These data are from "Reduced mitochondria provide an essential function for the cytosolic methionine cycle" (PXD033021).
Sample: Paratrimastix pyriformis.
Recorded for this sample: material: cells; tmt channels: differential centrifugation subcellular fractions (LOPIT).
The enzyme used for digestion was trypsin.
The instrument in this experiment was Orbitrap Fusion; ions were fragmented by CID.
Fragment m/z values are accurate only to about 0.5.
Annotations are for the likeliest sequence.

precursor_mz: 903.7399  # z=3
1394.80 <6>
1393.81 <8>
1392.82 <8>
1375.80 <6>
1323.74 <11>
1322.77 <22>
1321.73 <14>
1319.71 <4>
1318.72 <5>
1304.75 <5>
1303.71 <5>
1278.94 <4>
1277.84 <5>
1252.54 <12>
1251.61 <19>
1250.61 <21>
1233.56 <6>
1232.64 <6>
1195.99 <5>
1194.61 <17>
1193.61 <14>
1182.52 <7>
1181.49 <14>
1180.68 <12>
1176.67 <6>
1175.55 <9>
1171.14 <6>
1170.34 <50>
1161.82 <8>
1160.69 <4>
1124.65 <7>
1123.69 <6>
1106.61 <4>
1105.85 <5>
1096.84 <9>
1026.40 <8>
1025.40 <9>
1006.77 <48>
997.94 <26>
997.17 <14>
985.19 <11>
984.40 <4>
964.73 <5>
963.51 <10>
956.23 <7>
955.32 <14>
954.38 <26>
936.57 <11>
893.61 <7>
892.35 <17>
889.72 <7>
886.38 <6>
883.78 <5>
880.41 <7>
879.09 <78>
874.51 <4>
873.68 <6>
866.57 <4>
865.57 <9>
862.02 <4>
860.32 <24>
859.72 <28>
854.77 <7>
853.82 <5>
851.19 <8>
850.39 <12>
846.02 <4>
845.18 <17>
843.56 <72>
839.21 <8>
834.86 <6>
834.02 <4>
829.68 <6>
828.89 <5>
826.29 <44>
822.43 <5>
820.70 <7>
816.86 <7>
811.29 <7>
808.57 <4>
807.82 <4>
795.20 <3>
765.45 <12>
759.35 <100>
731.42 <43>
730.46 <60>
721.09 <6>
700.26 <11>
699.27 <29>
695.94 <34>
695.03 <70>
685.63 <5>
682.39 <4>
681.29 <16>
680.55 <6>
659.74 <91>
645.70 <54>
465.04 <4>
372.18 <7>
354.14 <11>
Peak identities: 354.14 y3-H2O+, 372.18 y3+, 659.74 b10++, 681.29 y6-H2O+, 682.39 y6-H2O+ iso1, 695.03 b11++, 699.27 y6+, 700.26 y6+ iso1, 730.46 b12++, 765.45 y16++, 850.39 b6+, 851.19 b6+ iso1, 859.72 b24+++, 954.38 y9+, 955.32 y9+ iso1, 963.51 b7+, 997.17 b19-H2O++, 1025.40 y10+, 1123.69 b8+, 1175.55 y12-H2O+, 1176.67 y12-H2O+ iso1, 1180.68 b9+, 1193.61 y12+, 1250.61 y13+, 1251.61 y13+ iso1, 1321.73 y14+, 1392.82 y15+, 1393.81 y15+ iso1
ID: (tmt)-GGVC(cam)SC(cam)LC(cam)GHAAGPAAGPTPTEHTD (prob. 99%)
Molecular formula: C107[13C]4H174N33[15N]O39S3 | Monoisotopic mass: 2708.1944 Da | Mass error: +1.3 ppm | Explained intensity: 36% | Bonds covered: 13 of 24 | From protein: Uncharacterized protein (PAPYR_6968, A0ABQ8UDY3) | Location: 212-236 | Species: Paratrimastix pyriformis